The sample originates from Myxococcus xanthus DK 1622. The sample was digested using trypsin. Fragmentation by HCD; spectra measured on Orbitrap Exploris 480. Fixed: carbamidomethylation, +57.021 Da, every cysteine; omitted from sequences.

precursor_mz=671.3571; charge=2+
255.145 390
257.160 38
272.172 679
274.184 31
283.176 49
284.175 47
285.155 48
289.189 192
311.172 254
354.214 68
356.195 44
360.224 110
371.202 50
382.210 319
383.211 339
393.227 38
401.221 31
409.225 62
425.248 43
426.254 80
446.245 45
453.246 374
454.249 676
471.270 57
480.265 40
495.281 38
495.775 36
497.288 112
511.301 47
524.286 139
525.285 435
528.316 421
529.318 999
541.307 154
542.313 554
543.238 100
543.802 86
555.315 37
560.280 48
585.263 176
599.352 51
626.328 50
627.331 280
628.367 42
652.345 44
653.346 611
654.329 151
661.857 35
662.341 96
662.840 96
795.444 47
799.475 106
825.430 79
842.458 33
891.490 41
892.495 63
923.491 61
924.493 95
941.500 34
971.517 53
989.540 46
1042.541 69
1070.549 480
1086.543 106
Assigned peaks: 272.172 [y2], 401.221 [y3], 799.475 [y7], 971.517 [y9], 1086.543 [y10], 371.202 [b3], 941.500 [b9], 1070.549 [b10], 255.145 [y2-17], 923.491 [b9-18], 924.493 [b9-17], 662.341 [precursor-18^2], 662.840 [precursor-17^2]
Candidate: VRDGDLTALEPR 0.90
Modified residues: none; Formula: C56H96N18O20; Mass error: -3.9 ppm; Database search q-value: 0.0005; Protein: Uncharacterized protein (MXAN_0816, Q1DE44); Position in protein: 391-402; Species: Myxococcus xanthus; Neutral mass: 1340.700 Da